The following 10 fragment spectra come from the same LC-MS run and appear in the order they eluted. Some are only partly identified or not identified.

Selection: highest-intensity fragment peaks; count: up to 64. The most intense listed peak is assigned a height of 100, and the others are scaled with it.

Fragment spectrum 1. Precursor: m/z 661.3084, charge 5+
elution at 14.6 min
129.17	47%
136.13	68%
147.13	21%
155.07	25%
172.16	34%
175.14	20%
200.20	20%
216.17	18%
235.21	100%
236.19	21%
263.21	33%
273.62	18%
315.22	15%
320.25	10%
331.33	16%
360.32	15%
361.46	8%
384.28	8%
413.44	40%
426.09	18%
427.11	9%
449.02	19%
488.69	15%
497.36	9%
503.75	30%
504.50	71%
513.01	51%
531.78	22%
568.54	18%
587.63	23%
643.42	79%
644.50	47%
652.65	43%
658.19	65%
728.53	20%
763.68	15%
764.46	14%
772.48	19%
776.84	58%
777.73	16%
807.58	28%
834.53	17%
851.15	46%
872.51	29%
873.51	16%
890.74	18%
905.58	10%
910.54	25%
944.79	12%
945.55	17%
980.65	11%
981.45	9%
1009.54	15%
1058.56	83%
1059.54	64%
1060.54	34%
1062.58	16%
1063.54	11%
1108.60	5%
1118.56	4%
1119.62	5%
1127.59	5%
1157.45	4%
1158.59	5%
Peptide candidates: unassigned
Precursor neutral mass: 3301.506 Da

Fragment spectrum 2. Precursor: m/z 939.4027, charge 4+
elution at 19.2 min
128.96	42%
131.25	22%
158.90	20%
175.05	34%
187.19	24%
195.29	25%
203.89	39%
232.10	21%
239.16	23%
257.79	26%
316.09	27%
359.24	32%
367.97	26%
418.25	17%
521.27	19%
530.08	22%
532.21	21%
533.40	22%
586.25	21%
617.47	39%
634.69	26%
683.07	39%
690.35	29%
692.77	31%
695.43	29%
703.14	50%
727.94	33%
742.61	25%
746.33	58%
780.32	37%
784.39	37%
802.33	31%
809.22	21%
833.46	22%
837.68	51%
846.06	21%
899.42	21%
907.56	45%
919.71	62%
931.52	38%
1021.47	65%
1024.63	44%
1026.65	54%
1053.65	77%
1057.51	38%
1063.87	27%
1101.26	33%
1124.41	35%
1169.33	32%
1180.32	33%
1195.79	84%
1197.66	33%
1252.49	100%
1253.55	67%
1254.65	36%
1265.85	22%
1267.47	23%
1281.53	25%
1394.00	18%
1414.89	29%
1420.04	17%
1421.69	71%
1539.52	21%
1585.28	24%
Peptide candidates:
  NRKEGGGDSSASSPTEEEQEQGEIGACSDEGTAQEGK: strong, 90%
Precursor neutral mass: 3753.582 Da
Assigned peaks:
316.09  y3-17
530.08  b11^2+
532.21  y5
617.47  b13^2+
690.35  y7
692.77  b20^3+
802.33  y8-17
1021.47  y10
1124.41  y11
1195.79  b23^2+
1252.49  y13
1253.55  y13 isotope

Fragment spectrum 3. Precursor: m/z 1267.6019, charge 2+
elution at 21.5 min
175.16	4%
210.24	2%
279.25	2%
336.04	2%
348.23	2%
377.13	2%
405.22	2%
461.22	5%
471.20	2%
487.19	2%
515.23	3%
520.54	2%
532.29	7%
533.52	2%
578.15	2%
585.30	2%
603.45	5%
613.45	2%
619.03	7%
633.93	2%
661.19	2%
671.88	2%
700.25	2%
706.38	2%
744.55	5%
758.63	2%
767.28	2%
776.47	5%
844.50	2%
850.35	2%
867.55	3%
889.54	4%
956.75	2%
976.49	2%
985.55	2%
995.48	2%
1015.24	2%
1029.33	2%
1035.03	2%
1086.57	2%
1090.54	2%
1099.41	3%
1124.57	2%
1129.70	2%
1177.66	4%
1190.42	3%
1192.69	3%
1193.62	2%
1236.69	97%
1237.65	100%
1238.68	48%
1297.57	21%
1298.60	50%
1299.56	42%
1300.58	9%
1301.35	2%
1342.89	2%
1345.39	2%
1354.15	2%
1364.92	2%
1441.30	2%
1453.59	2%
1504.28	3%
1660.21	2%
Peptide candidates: no confident match
Precursor neutral mass: 2533.189 Da

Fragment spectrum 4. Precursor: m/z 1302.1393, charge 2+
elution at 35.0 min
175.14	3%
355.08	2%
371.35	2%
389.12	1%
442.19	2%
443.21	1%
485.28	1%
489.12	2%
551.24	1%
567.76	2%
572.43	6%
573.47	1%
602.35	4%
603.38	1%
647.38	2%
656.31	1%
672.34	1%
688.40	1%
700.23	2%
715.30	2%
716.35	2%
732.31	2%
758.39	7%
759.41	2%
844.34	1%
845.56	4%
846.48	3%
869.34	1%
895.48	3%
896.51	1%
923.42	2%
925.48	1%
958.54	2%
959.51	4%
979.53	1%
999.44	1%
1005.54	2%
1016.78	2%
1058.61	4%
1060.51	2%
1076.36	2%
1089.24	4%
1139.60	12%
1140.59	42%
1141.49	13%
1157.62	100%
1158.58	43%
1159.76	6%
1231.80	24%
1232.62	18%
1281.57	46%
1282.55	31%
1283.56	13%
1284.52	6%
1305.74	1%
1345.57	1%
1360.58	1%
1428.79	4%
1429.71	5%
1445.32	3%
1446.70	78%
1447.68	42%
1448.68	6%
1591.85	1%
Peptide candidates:
  KNQCETRTMLLQPAGSLGSYSYR: strong, 90%
Precursor neutral mass: 2602.264 Da
Assigned peaks:
175.14  y1
845.56  y7
1139.60  y11-18
1140.59  y11-17
1141.49  y11-17 isotope
1157.62  y11
1158.58  y11 isotope
1428.79  b12-18
1429.71  b12-17
1446.70  b12
1447.68  b12 isotope

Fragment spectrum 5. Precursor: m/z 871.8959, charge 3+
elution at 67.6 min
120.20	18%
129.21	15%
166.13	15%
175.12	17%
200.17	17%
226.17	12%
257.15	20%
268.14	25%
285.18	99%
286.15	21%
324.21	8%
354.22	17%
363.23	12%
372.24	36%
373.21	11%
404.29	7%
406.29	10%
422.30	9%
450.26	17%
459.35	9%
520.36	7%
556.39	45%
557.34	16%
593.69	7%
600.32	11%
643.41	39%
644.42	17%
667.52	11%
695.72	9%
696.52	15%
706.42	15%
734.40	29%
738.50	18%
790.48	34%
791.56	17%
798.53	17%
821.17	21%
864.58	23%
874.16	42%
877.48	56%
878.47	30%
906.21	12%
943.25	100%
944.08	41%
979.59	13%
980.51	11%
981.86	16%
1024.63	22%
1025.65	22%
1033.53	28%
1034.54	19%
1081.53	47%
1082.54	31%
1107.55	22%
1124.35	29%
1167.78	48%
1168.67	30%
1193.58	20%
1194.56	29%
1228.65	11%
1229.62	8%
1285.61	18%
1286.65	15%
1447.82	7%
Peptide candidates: unidentified
Precursor neutral mass: 2612.666 Da

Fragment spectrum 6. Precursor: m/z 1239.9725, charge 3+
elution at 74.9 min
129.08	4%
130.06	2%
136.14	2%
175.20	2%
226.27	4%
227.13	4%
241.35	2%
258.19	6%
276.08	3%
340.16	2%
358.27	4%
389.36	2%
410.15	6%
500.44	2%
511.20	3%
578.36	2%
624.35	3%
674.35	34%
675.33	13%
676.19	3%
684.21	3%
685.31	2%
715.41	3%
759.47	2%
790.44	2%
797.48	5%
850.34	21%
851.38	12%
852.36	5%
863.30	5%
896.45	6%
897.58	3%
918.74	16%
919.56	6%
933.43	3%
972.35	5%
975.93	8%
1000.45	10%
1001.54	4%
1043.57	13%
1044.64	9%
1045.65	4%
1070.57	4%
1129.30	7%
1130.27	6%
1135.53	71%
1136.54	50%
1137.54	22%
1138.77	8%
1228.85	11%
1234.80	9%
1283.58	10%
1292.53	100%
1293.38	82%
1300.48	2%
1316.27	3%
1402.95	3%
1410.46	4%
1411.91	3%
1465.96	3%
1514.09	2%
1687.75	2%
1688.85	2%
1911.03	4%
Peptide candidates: no confident match
Precursor neutral mass: 3716.896 Da

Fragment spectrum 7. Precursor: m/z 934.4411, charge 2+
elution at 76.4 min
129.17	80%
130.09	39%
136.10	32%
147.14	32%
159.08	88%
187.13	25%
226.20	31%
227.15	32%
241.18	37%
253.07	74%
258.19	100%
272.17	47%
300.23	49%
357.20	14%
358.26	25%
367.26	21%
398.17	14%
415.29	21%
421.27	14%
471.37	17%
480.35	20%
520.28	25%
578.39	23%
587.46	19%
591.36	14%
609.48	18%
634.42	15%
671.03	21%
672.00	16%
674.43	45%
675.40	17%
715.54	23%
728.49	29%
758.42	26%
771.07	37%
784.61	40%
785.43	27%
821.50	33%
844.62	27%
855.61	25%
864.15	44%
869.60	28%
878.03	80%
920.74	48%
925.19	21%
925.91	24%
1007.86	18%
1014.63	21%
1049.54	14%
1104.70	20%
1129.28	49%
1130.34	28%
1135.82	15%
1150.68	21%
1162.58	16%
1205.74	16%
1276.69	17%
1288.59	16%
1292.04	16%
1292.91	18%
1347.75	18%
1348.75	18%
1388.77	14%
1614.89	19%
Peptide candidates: unidentified
Precursor neutral mass: 1866.868 Da

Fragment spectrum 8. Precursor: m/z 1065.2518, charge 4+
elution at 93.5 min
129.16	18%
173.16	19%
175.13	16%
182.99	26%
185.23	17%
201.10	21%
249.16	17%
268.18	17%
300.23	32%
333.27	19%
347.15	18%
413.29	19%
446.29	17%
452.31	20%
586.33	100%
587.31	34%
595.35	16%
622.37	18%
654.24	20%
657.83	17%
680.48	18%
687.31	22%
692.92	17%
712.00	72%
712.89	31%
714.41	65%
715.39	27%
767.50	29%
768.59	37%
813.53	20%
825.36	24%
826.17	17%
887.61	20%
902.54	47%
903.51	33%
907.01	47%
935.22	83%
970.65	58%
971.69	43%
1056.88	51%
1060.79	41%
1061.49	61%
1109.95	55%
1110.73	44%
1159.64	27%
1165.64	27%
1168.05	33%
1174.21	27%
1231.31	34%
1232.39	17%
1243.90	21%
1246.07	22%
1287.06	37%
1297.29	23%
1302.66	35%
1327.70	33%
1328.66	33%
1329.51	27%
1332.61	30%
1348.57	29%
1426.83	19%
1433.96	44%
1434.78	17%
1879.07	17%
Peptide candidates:
  QHEEFIWLHDSFVENEDYAGYIIPPAPPRPDFDASR: strong, 90%
Monoisotopic mass: 4256.9868 Da; Cleavages seen: 9 of 35; Precursor neutral mass: 4256.978 Da
Assigned peaks:
175.13  y1
249.16  b2-17
333.27  y3
595.35  y5
654.24  b5-17
712.00  b11^2+ or y13^2+
768.59  y14^2+
935.22  y17^2+
970.65  y18^2+
1109.95  y20^2+
1174.21  y21^2+
1231.31  y22^2+

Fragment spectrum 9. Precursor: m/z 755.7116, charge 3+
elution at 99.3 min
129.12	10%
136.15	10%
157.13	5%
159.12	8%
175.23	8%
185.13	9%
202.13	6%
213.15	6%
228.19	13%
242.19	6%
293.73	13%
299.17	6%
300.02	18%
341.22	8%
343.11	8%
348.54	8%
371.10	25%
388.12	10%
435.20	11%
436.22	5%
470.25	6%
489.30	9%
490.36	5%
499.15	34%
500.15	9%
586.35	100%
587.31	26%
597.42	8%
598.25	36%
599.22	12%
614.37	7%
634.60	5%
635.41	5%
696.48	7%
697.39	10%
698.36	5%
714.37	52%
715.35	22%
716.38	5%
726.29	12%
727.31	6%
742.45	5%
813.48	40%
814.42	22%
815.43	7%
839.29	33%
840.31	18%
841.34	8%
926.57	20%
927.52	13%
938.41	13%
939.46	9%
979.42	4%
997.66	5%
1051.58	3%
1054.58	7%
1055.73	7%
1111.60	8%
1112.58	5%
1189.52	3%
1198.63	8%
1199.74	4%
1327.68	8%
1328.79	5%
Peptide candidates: not identified
Precursor neutral mass: 2264.113 Da

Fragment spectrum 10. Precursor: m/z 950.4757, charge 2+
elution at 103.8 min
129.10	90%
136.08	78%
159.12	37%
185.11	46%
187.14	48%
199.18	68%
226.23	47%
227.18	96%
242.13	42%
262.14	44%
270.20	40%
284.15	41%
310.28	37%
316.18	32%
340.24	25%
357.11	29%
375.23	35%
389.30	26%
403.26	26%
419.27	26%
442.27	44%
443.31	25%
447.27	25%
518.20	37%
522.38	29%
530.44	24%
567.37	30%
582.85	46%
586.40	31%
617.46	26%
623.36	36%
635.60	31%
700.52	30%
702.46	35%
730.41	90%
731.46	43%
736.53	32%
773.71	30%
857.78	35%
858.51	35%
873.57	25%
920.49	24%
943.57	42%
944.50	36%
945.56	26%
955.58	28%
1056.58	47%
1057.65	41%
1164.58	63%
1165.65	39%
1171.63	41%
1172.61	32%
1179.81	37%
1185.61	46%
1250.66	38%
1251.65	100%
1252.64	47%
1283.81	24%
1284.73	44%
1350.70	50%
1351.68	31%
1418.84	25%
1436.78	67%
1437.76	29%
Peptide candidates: no confident match
Precursor neutral mass: 1898.937 Da

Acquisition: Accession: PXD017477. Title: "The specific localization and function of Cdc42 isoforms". The sample comes from Homo sapiens. Sample details: strain: HEK; material: cell lysate; extract: GFP-Trap immunoprecipitation, on-bead trypsin/LysC digest; time: 2 days after transfection. For digestion, trypsin was used. Fragment spectra were generated by HCD and measured on Orbitrap Fusion. Fragments were measured at unit resolution, so match them within 0.5 m/z.